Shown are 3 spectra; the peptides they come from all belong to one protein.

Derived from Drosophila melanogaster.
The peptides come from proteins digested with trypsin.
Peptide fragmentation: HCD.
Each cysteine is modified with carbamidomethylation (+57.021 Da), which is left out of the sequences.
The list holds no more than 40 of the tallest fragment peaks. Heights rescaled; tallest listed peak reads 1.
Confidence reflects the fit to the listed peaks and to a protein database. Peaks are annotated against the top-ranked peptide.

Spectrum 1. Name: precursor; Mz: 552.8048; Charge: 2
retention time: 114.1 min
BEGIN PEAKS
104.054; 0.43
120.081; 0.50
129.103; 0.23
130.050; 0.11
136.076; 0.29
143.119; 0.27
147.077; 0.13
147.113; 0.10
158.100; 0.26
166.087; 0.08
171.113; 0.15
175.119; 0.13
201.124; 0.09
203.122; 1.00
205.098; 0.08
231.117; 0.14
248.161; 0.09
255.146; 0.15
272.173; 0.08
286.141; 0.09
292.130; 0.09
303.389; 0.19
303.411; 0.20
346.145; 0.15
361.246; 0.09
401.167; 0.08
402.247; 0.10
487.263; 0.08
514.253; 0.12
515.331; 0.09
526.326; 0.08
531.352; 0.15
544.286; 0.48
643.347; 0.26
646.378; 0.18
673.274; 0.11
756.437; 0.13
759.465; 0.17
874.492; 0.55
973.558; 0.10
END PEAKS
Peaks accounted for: 147.113 is y1 | 248.161 is y2 | 361.246 is y3 | 531.352 is y5 | 646.378 is y6 | 759.465 is y7 | 874.492 is y8 | 973.558 is y9 | 231.117 is b2 | 346.145 is b3 | 129.103 is y1-H2O | 203.122 is a2 | 544.286 is precursor-NH3++ | 143.119 is int. GL-CO | 171.113 is int. GL | 286.141 is int. IDG | 401.167 is int. DIDG | 104.054 is imm. M
Candidate peptides:
#1 MVDIDGLLTK, confident

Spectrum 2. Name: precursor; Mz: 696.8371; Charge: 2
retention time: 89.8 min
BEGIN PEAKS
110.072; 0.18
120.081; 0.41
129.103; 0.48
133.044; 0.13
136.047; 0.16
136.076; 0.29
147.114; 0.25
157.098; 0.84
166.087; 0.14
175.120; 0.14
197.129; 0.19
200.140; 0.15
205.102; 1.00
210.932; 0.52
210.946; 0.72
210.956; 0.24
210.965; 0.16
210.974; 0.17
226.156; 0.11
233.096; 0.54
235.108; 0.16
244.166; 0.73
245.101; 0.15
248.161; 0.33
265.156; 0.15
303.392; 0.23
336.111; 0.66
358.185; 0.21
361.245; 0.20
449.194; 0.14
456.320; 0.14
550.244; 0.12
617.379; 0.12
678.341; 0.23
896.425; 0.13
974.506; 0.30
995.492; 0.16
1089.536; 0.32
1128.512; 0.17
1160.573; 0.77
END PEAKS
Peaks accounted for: 166.087 is y1 | 265.156 is y2 | 617.379 is y5 | 974.506 is y8 | 1089.536 is y9 | 1160.573 is y10 | 233.096 is b2 | 1128.512 is b10 | 205.102 is a2 | 120.081 is imm. F
Candidate peptides:
#1 TMADNNERPVVF, confident

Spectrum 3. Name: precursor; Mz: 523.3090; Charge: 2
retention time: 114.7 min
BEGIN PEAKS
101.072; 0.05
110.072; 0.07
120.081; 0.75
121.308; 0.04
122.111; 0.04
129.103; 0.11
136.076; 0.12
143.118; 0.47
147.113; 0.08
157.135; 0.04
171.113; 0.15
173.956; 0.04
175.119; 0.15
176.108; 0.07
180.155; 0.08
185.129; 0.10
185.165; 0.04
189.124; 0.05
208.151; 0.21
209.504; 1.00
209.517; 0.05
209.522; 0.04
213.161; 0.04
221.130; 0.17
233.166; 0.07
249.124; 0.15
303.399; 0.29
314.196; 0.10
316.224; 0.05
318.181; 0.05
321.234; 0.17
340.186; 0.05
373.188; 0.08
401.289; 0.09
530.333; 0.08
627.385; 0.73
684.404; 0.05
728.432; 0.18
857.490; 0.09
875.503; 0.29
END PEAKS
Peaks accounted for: 175.119 is y1 | 401.289 is y3 | 530.333 is y4 | 627.385 is y5 | 314.196 is y5++ | 728.432 is y6 | 875.503 is y7 | 171.113 is b2 | 318.181 is b3 | 857.490 is y7-H2O | 143.118 is a2 | 221.130 is int. FT-CO | 249.124 is int. FT | 340.186 is int. PEI | 120.081 is imm. F
Candidate peptides:
#1 GIFTPEILR, confident

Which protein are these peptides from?
Malic enzyme (Men-b, E1JIZ4).

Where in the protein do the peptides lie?
MVDIDGLLTK (371-380), GIFTPEILR (424-432), TMADNNERPVVF (433-444).

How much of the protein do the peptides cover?
In residues: 31 of 624, or 5%.